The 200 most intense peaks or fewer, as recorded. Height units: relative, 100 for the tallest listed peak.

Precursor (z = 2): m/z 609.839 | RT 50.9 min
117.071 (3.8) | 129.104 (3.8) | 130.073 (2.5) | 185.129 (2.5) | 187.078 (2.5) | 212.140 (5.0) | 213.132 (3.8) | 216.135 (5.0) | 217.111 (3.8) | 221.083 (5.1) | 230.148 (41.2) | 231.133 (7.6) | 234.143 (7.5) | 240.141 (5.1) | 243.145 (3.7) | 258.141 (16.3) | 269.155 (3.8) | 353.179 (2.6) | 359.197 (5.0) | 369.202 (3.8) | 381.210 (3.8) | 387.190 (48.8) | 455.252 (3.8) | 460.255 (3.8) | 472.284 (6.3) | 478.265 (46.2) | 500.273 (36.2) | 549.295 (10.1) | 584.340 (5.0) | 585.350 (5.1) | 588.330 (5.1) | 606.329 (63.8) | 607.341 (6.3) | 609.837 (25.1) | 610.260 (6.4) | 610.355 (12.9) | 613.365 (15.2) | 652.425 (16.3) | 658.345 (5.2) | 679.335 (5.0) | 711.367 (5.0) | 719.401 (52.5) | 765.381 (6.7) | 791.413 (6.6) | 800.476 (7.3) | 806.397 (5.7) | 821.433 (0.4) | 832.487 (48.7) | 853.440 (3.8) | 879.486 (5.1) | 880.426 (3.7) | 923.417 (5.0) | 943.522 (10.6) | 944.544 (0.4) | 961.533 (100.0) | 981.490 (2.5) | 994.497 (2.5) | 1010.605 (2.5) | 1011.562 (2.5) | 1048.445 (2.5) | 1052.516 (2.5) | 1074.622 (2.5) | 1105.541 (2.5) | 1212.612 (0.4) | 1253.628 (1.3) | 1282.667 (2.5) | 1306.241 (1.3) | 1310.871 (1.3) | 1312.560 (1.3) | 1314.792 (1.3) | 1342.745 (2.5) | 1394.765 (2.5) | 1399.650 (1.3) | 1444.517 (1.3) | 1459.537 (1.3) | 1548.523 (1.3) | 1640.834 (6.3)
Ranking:
1. KEELLSAMVAK: 90%
Chemical formula: C53H95N13O17S; Monoisotopic mass: 1217.6690 Da; Intensity explained: 60%; Bond coverage: 4 of 10; Order not fixed by the main ion series: K1-E2, S6-K11
Assigned peaks: 230.148 a2, 258.141 b2, 359.197 a3, 387.190 b3, 500.273 b4, 606.329 y6, 609.837 prec^2, 613.365 b5, 719.401 y7, 832.487 y8, 943.522 y9-H2O, 961.533 y9

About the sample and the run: The proteins underwent trypsin digestion.